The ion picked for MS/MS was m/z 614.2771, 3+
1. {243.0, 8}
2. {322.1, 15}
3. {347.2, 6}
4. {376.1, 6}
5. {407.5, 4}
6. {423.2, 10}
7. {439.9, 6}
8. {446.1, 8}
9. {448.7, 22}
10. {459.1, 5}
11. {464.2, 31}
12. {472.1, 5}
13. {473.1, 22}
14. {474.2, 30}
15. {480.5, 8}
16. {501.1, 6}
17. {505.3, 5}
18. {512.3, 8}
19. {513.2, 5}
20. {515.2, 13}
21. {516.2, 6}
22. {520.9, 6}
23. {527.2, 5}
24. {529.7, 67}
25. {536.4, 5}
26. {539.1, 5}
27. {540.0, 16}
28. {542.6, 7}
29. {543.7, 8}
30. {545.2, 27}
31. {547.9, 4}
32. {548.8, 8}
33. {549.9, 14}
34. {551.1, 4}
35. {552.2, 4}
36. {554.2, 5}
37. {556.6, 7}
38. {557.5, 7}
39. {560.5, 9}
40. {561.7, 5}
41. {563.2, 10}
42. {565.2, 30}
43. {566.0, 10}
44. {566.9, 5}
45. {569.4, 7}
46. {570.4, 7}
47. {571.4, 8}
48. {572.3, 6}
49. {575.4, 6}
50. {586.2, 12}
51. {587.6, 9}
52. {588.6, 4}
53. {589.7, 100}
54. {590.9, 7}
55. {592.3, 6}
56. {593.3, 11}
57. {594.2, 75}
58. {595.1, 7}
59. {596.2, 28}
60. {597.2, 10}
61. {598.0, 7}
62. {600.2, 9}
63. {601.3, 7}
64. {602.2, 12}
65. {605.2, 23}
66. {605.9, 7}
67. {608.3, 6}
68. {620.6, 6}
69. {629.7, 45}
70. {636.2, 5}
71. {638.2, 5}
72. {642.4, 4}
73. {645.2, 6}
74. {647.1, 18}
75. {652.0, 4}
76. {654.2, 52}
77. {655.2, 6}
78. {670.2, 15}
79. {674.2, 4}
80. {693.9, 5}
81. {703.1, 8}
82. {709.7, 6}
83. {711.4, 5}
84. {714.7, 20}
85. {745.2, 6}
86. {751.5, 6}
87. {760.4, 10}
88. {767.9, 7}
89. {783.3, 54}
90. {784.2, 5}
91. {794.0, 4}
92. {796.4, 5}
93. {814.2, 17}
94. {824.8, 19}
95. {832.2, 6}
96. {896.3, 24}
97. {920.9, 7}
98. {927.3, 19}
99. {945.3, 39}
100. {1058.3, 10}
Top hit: [+229.1629]-C[+57.0215]S[+79.9663]TSSLLEAC[+57.0215]TFR (moderate) / [+229.1629]-C[+57.0215]ST[+79.9663]SSLLEAC[+57.0215]TFR (very weak) / [+229.1629]-C[+57.0215]STS[+79.9663]SLLEAC[+57.0215]TFR (very weak)
Source protein: Serotransferrin (TF, P02787)
Protein positions: 684-696
Species: Homo sapiens
Fragment annotation for the first candidate: [(322.1, "y2+"), (423.2, "y3+"), (448.7, "y7++"), (459.1, "b2-H3PO4+"), (464.2, "b6-H2O++"), (473.1, "b6++"), (505.3, "y8++"), (529.7, "b7++"), (539.1, "b2-H2O+"), (545.2, "b8-H3PO4++"), (548.8, "y9++"), (565.2, "y4-H2O+"), (566.0, "y4-H2O+ 13C"), (592.3, "y10++"), (594.2, "b8++"), (629.7, "b9++"), (636.2, "y5-H2O+"), (654.2, "y5+"), (655.2, "y5+ 13C"), (745.2, "b4+"), (760.4, "b11++"), (783.3, "y6+"), (784.2, "y6+ 13C"), (814.2, "b5-H2O+"), (824.8, "b12-H2O++"), (832.2, "b5+"), (896.3, "y7+"), (927.3, "b6-H2O+"), (945.3, "b6+"), (1058.3, "b7+")]

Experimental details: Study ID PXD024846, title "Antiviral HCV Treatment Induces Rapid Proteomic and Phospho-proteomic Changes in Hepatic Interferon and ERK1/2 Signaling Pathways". Species of origin: Homo sapiens. Recorded for this sample: material: liver biopsy; clinical group: chronic hepatitis C virus infection; treatment: before and after direct-acting antiviral therapy mixed in TMT plex. Instrument | Orbitrap Fusion. The fragment scans are low resolution (about ±0.5 m/z).